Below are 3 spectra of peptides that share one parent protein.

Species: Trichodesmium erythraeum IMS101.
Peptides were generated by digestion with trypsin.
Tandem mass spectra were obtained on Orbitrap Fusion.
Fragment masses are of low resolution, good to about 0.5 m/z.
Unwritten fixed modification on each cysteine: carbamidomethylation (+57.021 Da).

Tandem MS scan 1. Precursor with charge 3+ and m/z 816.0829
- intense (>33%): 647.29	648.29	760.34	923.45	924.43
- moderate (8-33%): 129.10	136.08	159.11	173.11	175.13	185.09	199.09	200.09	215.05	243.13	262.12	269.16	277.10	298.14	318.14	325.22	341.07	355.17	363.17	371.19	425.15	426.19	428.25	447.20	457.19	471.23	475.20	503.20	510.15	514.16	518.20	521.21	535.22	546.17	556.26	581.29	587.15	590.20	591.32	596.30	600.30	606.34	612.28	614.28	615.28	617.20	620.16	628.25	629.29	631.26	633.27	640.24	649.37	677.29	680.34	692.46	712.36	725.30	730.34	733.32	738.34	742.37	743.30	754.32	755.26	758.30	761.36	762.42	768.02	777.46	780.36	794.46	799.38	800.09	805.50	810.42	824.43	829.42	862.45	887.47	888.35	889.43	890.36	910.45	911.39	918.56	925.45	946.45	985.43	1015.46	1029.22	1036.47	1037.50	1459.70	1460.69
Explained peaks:
175.13	y1 +R
590.20	y4 +TWQ
647.29	y5 +G
760.34	y6 +I
923.45	y7 +Y
1036.47	y8 +I
633.27	y10(2+) +QT
946.45	y16(2+)
200.09	b2 +AQ
371.19	b4 +NG
910.45	b9
471.23	y3-H2O
742.37	y6-H2O
640.24	a7
136.08	Y immonium
159.11	W immonium
648.29	y5 M+1
761.36	y6 M+1
924.43	y7 M+1
Candidate: AQNGPSIELVDGQTIYIGTWQR
ID confidence: very high
Lower-ranked matches: -

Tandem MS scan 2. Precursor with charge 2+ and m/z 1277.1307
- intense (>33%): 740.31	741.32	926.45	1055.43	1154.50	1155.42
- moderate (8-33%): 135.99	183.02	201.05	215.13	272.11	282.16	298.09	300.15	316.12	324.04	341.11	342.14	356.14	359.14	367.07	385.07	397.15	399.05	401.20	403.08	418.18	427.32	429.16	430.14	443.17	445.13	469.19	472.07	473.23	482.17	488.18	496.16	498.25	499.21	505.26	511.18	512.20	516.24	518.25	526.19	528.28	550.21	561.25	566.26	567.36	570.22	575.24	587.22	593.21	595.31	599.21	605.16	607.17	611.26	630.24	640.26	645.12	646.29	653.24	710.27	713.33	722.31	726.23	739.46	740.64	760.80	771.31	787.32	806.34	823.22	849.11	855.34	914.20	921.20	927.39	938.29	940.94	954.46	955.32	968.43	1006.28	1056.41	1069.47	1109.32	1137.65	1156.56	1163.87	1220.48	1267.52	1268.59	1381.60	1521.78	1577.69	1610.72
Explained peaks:
272.11	y2 +PR
359.14	y3 +S
653.24	y5 +FF
740.31	y6 +S
855.34	y7 +D
926.45	y8 +A
1055.43	y9 +E
1154.50	y10 +V
1267.52	y11 +I
201.05	b2 +VT
316.12	b3 +D
429.16	b4 +L
516.24	b5 +S
341.11	y3-H2O
722.31	y6-H2O
183.02	b2-H2O
298.09	b3-H2O
498.25	b5-H2O
611.26	b6-H2O
726.23	b7-NH3
1381.60	b13-H2O
1610.72	b15-NH3
401.20	a4
488.18	a5 or y4-H2O
499.21	b5-H2O M+1
1056.41	y9 M+1
1155.42	y10 M+1
Candidate: VTDLSINSDNNLIVEADSFFSPR
ID confidence: very high
Lower-ranked matches: -

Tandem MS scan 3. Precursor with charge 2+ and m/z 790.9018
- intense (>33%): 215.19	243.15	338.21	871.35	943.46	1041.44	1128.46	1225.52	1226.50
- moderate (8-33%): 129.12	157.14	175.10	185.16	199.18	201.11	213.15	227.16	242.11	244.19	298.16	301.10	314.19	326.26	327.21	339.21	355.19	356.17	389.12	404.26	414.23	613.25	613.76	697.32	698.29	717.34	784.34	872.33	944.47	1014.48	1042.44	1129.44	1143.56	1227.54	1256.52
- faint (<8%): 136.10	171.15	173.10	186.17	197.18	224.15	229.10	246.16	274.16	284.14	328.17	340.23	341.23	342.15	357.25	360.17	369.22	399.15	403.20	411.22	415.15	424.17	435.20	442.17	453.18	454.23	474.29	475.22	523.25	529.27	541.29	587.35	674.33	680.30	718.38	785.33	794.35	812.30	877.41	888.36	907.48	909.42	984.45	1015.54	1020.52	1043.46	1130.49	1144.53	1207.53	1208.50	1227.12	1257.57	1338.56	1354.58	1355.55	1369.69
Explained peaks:
175.10	y1 +R
697.32	y5
784.34	y6 +S
871.35	y7 +S
984.45	y8 +L
1041.44	y9 +G
1128.46	y10 +S
1225.52	y11 +P
613.25	y11(2+)
1338.56	y12 +I
243.15	b2 +IE
356.17	b3 +I
157.14	y1-H2O
680.30	y5-NH3
1207.53	y11-H2O
215.19	a2
338.21	y2 or b3-H2O
136.10	Y immonium
698.29	y5 M+1
785.33	y6 M+1
872.33	y7 M+1
1042.44	y9 M+1
1129.44	y10 M+1
1226.50	y11 M+1
Candidate: IEIPSGLSSPFDYR
ID confidence: very high
Lower-ranked matches: -

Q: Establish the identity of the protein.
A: Na-Ca exchanger/integrin-beta4 (Tery_3408, Q10Z15).

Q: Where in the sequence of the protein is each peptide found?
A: AQNGPSIELVDGQTIYIGTWQR (345-366), VTDLSINSDNNLIVEADSFFSPR (488-510), IEIPSGLSSPFDYR (517-530).

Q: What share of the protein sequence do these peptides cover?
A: Covered residues: 59/547 (11%).